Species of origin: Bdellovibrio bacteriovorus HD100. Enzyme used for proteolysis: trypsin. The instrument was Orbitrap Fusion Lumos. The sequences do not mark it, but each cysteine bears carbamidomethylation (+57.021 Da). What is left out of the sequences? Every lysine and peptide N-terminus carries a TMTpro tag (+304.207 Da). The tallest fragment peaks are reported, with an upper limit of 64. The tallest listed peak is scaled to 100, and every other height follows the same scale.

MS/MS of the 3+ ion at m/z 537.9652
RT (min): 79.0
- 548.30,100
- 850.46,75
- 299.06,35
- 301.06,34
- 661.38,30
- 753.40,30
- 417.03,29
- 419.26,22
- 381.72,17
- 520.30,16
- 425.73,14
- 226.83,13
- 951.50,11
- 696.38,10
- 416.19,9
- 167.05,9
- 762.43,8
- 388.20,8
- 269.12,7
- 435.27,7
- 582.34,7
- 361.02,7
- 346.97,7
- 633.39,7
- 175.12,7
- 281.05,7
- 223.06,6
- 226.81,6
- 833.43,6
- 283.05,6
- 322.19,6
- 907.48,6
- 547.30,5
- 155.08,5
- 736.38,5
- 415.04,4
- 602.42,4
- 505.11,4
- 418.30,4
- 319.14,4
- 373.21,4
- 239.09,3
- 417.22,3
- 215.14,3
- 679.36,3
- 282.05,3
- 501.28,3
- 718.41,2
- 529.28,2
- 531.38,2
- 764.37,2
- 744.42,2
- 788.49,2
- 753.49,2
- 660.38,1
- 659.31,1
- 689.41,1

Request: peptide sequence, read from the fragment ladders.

For precursor m/z 537.9652 and charge 3+: neutral mass 1610.874 Da.

Stepping through the y ions from the C-terminus, beginning from water plus a proton (19.018):
y1 175.12: +156.10 = R
y2 322.19: +147.07 = F
y3 435.27: +113.08 = L/I
y4 582.34: +147.07 = F
y5 696.38: +114.04 = N
y6 753.40: +57.02 = G
y7 850.46: +97.06 = P
y8 951.50: +101.04 = T
Mass difference, last y ion to MH+: 660.38 = an unread stretch

Here is the b series, read from the N-terminus and starting from a proton (1.007):
b1 419.26: +418.25 = N with the terminal +304.21
b2 548.30: +129.04 = E
b3 661.38: +113.08 = L/I
b4 762.43: +101.05 = T

Matched peptide: NEITPGNFIFR. Calculated mass: 1610.874 Da. These steps cannot tell L from I.

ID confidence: secure, 99%
Interpreted peaks:
int. PG	155.08
y1	175.12
int. IT	215.14
int. PGN	269.12
int. GNF	319.14
y2	322.19
int. PGNF	416.19
y7-NH3^2	417.22
b1	419.26
y7^2	425.73
y3	435.27
a2	520.30
int. PGNFI	529.28
b2	548.30
y4	582.34
a3	633.39
b3	661.38
y5-NH3	679.36
y5	696.38
y6-NH3	736.38
b4-H2O	744.42
y6	753.40
b4	762.43
y7-NH3	833.43
y7	850.46
y8	951.50